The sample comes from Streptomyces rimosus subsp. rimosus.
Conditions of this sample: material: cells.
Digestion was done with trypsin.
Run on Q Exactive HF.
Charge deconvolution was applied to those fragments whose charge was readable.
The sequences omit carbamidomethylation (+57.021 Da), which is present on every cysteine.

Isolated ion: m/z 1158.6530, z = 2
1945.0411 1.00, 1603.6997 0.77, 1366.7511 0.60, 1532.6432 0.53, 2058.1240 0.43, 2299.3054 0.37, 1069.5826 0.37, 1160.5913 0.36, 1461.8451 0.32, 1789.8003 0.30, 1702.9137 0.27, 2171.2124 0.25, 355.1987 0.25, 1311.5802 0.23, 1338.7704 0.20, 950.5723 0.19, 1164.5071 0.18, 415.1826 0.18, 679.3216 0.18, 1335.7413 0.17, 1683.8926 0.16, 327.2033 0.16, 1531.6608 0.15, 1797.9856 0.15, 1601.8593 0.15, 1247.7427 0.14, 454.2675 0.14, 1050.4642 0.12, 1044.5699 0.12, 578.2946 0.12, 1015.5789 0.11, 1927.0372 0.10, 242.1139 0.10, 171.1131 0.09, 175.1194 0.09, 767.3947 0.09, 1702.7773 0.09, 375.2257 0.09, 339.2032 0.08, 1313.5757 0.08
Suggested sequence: RFQPIQVAEPSLPHTIEILK
Conf.: tentative
Interpreted peaks: {"1366.7511": "b12", "1069.5826": "b9", "950.5723": "y8", "1683.8926": "b15-H2O", "1797.9856": "b16-NH3", "1247.7427": "y11", "1927.0372": "b17-NH3"}